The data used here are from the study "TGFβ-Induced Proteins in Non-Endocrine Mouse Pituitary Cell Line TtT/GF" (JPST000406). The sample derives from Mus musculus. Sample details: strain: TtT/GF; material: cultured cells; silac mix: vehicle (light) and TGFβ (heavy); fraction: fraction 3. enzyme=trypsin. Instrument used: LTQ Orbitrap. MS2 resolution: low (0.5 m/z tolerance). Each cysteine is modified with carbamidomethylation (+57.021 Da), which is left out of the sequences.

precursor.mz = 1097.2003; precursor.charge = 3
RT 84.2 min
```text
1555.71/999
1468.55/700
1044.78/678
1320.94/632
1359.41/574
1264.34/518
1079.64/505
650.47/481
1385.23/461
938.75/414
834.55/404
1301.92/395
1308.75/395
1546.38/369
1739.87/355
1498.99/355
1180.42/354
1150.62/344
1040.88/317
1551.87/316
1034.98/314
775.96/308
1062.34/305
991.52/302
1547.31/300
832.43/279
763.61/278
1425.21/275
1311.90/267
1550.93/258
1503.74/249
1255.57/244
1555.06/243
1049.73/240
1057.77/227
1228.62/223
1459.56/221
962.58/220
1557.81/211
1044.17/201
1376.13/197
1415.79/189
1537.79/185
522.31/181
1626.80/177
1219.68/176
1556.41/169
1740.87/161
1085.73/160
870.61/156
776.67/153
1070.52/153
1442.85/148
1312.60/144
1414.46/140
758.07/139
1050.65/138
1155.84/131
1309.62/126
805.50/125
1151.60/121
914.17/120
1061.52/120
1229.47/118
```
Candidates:
* AVLASMDNENMHTPDIGGQGTTSQAIQDIIR[+6.0201] (confidence 99%)
Modified residues: a heavy SILAC label on R31
Chemical formula: C129[13C]6H223N41O50S2
Intensity explained: 66%
Bond coverage: 20 of 30
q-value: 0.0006
Taxon: Mus musculus
Residues whose order the peaks leave open: A1-V2, S5-M6, N8-E9, N10-M11, H12-T13, P14-D15, G17-Q19, G20-T21, D28-I29
Assignments: 1555.71 -> b30^2, 1468.55 -> y27^2, 1320.94 -> b26^2, 1359.41 -> y25^2, 1264.34 -> b25^2, 650.47 -> y5, 938.75 -> y18^2, 834.55 -> y7, 1301.92 -> y24^2, 1308.75 -> y12, 1546.38 -> b30-18^2, 1739.87 -> b16, 1498.99 -> b29^2, 1180.42 -> y22^2, 1150.62 -> y10, 1040.88 -> y29^3, 775.96 -> y15^2, 991.52 -> b19^2, 832.43 -> y16^2, 763.61 -> y6, 1550.93 -> y15, 1503.74 -> y28^2, 1049.73 -> y9, 1057.77 -> y20^2, 1228.62 -> b24^2, 962.58 -> y8, 1376.13 -> b27-17^2 or b27-18^2, 1415.79 -> y26-18^2, 522.31 -> y4, 1626.80 -> b15, 1219.68 -> b24-18^2, 1740.87 -> b16+i, 870.61 -> b16^2, 1070.52 -> b21^2, 1050.65 -> y9+i, 1309.62 -> y12+i, 1151.60 -> y10+i, 1061.52 -> b21-18^2